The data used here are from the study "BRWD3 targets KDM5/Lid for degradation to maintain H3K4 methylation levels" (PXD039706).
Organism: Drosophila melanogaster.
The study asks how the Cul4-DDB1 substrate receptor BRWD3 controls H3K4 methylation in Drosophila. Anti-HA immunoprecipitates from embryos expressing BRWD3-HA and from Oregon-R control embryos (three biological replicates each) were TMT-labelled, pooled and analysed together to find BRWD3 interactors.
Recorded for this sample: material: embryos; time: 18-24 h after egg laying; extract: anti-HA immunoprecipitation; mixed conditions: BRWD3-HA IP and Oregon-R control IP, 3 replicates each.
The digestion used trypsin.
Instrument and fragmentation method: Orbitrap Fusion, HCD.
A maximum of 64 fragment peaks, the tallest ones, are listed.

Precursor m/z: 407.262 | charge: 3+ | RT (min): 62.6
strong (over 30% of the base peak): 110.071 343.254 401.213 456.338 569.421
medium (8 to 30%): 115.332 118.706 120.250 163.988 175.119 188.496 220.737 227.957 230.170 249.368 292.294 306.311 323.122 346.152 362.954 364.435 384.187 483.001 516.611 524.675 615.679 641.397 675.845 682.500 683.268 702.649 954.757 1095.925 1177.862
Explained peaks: immonium H = 110.07, y1+ = 175.12, intact tag = 230.17, b1+ = 343.25, y3-NH3+ = 384.19, y3+ = 401.21, b2+ = 456.34, b3+ = 569.42, b4+ = 682.50
Rank 1: (tmt)-LLILHPER
Reliability: almost certain, 98%
PTMs: a TMT 6/10/11-plex tag on the N-terminus
Calculated mass: 1218.7651 Da
Share of listed intensity explained: 61%